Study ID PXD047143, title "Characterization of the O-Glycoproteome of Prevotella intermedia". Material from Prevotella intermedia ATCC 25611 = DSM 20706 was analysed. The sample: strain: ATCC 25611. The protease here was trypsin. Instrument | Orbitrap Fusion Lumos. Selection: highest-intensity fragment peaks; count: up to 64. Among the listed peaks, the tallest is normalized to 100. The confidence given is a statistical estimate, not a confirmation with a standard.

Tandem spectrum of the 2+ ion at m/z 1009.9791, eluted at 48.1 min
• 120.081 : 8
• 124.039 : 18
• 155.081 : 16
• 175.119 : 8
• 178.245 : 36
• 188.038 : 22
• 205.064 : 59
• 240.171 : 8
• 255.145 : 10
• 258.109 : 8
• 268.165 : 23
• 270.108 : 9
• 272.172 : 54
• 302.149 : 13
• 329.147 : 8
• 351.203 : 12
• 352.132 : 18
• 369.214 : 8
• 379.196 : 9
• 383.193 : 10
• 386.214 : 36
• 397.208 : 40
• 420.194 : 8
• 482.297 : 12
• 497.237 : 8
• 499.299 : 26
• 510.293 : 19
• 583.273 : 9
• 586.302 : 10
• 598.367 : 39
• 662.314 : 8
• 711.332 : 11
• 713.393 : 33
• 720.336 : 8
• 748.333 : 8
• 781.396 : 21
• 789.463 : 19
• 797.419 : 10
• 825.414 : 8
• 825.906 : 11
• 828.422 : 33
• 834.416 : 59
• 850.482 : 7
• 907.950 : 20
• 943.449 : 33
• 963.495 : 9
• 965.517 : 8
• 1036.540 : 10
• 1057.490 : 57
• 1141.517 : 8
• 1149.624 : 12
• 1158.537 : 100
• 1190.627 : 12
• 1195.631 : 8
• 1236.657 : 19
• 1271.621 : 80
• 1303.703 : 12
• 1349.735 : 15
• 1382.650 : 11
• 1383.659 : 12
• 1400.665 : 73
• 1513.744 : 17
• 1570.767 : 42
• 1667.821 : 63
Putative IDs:
  GM[Oxidation]FPGLELTNDDDVINPR (99%)
Modified residues: oxidation on M2
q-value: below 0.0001
Measured neutral mass: 2017.944 Da
Order not fixed by the main ion series: G1-M2
Fragment assignments:
• 120.081 : 8 (immonium F)
• 124.039 : 18 (unknown)
• 155.081 : 16 (internal PG)
• 175.119 : 8 (y_1)
• 178.245 : 36 (unknown)
• 188.038 : 22 (unknown)
• 205.064 : 59 (b_2)
• 240.171 : 8 (unknown)
• 255.145 : 10 (y_2-NH3)
• 258.109 : 8 (unknown)
• 268.165 : 23 (internal PGL)
• 270.108 : 9 (unknown)
• 272.172 : 54 (y_2)
• 302.149 : 13 (internal FPG)
• 329.147 : 8 (unknown)
• 351.203 : 12 (unknown)
• 352.132 : 18 (b_3)
• 369.214 : 8 (unknown)
• 379.196 : 9 (unknown)
• 383.193 : 10 (unknown)
• 386.214 : 36 (y_3)
• 397.208 : 40 (internal PGLE)
• 420.194 : 8 (unknown)
• 482.297 : 12 (unknown)
• 497.237 : 8 (unknown)
• 499.299 : 26 (y_4)
• 510.293 : 19 (internal PGLEL)
• 583.273 : 9 (unknown)
• 586.302 : 10 (unknown)
• 598.367 : 39 (y_5)
• 662.314 : 8 (unknown)
• 711.332 : 11 (unknown)
• 713.393 : 33 (y_6)
• 720.336 : 8 (a_7)
• 748.333 : 8 (b_7)
• 781.396 : 21 (unknown)
• 789.463 : 19 (unknown)
• 797.419 : 10 (b_8-CH4SO)
• 825.414 : 8 (y_15-H2O(2+))
• 825.906 : 11 (y_15-NH3(2+))
• 828.422 : 33 (y_7)
• 834.416 : 59 (y_15(2+))
• 850.482 : 7 (unknown)
• 907.950 : 20 (y_16(2+))
• 943.449 : 33 (y_8)
• 963.495 : 9 (unknown)
• 965.517 : 8 (unknown)
• 1036.540 : 10 (unknown)
• 1057.490 : 57 (y_9)
• 1141.517 : 8 (y_10-NH3)
• 1149.624 : 12 (unknown)
• 1158.537 : 100 (y_10)
• 1190.627 : 12 (unknown)
• 1195.631 : 8 (unknown)
• 1236.657 : 19 (unknown)
• 1271.621 : 80 (y_11)
• 1303.703 : 12 (unknown)
• 1349.735 : 15 (unknown)
• 1382.650 : 11 (y_12-H2O)
• 1383.659 : 12 (y_12-H2O+i)
• 1400.665 : 73 (y_12)
• 1513.744 : 17 (y_13)
• 1570.767 : 42 (y_14)
• 1667.821 : 63 (y_15)
Another precursor seems to contribute: VESAGNLLSIADNLSNFKK [z=2] - y_7 850.48, y_9 1036.54, y_10 1149.62, y_11 1236.66, y_12 1349.74